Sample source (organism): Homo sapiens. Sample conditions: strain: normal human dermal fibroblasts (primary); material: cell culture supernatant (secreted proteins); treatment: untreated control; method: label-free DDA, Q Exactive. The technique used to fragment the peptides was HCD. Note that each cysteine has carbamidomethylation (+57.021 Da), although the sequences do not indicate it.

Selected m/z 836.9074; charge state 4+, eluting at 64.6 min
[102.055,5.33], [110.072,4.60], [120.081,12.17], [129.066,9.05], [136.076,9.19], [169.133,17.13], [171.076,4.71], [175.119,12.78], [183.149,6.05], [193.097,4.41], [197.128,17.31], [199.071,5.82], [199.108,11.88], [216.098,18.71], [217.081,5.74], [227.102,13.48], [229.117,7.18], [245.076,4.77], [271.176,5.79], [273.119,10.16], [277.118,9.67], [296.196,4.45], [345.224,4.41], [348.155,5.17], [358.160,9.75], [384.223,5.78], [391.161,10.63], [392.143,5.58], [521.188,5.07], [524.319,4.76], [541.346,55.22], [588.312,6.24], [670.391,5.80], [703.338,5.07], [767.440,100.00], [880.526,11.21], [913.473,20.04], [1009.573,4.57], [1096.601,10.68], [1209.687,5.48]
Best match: TNGYEEMTFHGNVDKDTPVLSELPEPVVAR
Estimated confidence: 90%
Molecular formula: C146H226N38O50S; Matched intensity: 76%; Protein: Adipocyte enhancer-binding protein 1 (AEBP1, Q8IUX7); Residues: 489-518; Order not shown by the fragments: T1-N2, Y4-V19, P26-V27, V28-A29
Fragment matches: 102.055 = immonium E; 110.072 = immonium H; 120.081 = immonium F; 136.076 = immonium Y; 169.133 = internal-PV-CO; 175.119 = y1; 197.128 = internal-PV; 199.071 = b2-NH3; 199.108 = internal-TP; 216.098 = b2; 217.081 = internal-DT; 227.102 = internal-PE; 271.176 = y5 2+; 273.119 = b3; 296.196 = internal-PVV; 345.224 = y3; 384.223 = y7 2+; 524.319 = y5-NH3; 541.346 = y5; 670.391 = y6; 767.440 = y7; 880.526 = y8; 1009.573 = y9; 1096.601 = y10; 1209.687 = y11